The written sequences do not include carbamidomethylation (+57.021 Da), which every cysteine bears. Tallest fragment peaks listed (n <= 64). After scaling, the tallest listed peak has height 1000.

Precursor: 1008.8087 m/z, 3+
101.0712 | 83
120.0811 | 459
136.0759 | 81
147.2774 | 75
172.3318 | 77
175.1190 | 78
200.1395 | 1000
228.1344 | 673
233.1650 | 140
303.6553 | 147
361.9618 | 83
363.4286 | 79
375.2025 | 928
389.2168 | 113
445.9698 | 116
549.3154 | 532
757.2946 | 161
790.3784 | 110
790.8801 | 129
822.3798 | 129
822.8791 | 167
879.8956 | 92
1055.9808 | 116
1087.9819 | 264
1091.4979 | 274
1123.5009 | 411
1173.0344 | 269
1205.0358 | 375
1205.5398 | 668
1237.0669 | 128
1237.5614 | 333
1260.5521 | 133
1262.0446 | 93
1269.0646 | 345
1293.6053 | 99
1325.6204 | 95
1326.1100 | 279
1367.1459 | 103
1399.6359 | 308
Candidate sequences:
1) NIFLQYASTEVDGERYM[+15.9949]TPEDFVQR (90%)
Modified residues: oxidation on M17
Monoisotopic mass: 3023.3971 Da
Error: +2.4 ppm
Explained intensity: 80%
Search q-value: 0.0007
Taxon: Homo sapiens
Precursor neutral mass: 3023.404 Da
Order taken from the database: N1-I2, S8-V11, G13-D21, F22-Q24
Labelled peaks: 101.0712 Imm-Q, 120.0811 Imm-F, 136.0759 Imm-Y, 175.1190 y1, 200.1395 a2, 228.1344 b2, 375.2025 b3, 389.2168 int. FLQ, 549.3154 y4, 790.3784 y13-64^2, 790.8801 y13-64^2 isotope, 822.3798 y13^2, 822.8791 y13^2 isotope, 879.8956 y14^2, 1055.9808 y18-64^2, 1087.9819 y18^2, 1123.5009 y19^2, 1173.0344 y20-64^2, 1205.0358 y20^2, 1205.5398 y20^2 isotope, 1237.0669 y21-64^2, 1237.5614 y21-64^2 isotope, 1260.5521 y21-17^2, 1269.0646 y21^2, 1293.6053 y22-64^2, 1325.6204 y22^2

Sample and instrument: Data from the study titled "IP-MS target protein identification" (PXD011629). Experimental condition: material: SDS-PAGE gel band of immunoprecipitate; treatment: immunoprecipitation with monoclonal antibody; extract: antibody pull-down, in-gel digest. The peptides result from digestion with trypsin. For these spectra the fragmentation method was HCD.